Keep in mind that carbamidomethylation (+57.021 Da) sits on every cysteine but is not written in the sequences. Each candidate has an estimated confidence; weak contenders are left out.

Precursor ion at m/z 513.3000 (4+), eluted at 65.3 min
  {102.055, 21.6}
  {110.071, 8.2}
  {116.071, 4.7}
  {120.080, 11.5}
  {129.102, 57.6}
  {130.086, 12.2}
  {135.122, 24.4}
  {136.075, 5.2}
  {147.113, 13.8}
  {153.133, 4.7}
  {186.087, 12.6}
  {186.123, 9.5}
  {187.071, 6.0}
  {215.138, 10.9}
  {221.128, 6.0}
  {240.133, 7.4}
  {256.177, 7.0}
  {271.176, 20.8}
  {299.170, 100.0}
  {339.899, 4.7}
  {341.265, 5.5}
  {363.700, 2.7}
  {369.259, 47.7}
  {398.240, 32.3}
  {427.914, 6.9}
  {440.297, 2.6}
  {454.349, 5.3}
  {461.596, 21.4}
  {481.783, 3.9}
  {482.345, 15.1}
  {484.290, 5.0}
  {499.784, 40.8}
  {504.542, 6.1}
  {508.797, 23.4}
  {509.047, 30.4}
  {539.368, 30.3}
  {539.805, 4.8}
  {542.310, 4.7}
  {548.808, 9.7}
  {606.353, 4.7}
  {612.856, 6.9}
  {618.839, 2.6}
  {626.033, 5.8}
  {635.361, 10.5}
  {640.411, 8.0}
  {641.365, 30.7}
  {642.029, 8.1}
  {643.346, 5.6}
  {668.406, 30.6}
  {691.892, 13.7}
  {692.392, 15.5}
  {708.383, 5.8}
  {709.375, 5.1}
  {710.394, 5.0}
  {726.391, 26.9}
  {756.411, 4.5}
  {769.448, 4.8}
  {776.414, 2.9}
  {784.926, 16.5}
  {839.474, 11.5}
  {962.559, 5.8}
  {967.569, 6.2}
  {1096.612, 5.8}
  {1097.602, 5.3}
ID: RVLLGETGKEKLPRYYK
Confidence in the match: 99%
Chemical formula: C94H156N26O25; Theoretical neutral mass: 2049.1735 Da; Intensity explained: 62%; Bond coverage: 12 of 16; Source protein: Small ribosomal subunit protein uS17 (RPS11, P62280)
Annotation:
  {102.055, 21.6} "immonium E"
  {110.071, 8.2} "none"
  {116.071, 4.7} "none"
  {120.080, 11.5} "b2-NH3++"
  {129.102, 57.6} "y1-H2O+"
  {130.086, 12.2} "y1-NH3+"
  {135.122, 24.4} "none"
  {136.075, 5.2} "immonium Y"
  {147.113, 13.8} "y1+"
  {153.133, 4.7} "none"
  {186.087, 12.6} "none"
  {186.123, 9.5} "int. GK"
  {187.071, 6.0} "int. GE"
  {215.138, 10.9} "none"
  {221.128, 6.0} "none"
  {240.133, 7.4} "none"
  {256.177, 7.0} "b2+"
  {271.176, 20.8} "none"
  {299.170, 100.0} "none"
  {339.899, 4.7} "none"
  {341.265, 5.5} "a3+"
  {363.700, 2.7} "y5++"
  {369.259, 47.7} "b3+"
  {398.240, 32.3} "none"
  {427.914, 6.9} "y10+++"
  {440.297, 2.6} "none"
  {454.349, 5.3} "a4+"
  {461.596, 21.4} "y11+++"
  {481.783, 3.9} "none"
  {482.345, 15.1} "b4+"
  {484.290, 5.0} "y7++"
  {499.784, 40.8} "none"
  {504.542, 6.1} "none"
  {508.797, 23.4} "parent-H2O++++"
  {509.047, 30.4} "parent-NH3++++"
  {539.368, 30.3} "b5+"
  {539.805, 4.8} "y8-H2O++"
  {542.310, 4.7} "b10++"
  {548.808, 9.7} "y8++"
  {606.353, 4.7} "b11++"
  {612.856, 6.9} "y9++"
  {618.839, 2.6} "none"
  {626.033, 5.8} "none"
  {635.361, 10.5} "b16+++"
  {640.411, 8.0} "a6+"
  {641.365, 30.7} "y10++"
  {642.029, 8.1} "none"
  {643.346, 5.6} "none"
  {668.406, 30.6} "b6+"
  {691.892, 13.7} "y11++"
  {692.392, 15.5} "y11++ iso1"
  {708.383, 5.8} "none"
  {709.375, 5.1} "none"
  {710.394, 5.0} "none"
  {726.391, 26.9} "y5+"
  {756.411, 4.5} "y12++"
  {769.448, 4.8} "b7+"
  {776.414, 2.9} "y13-NH3++"
  {784.926, 16.5} "y13++"
  {839.474, 11.5} "y6+"
  {962.559, 5.8} "none"
  {967.569, 6.2} "y7+"
  {1096.612, 5.8} "y8+"
  {1097.602, 5.3} "none"

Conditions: Species sampled: Homo sapiens. Proteolysis was carried out with trypsin. Precursors were fragmented using HCD.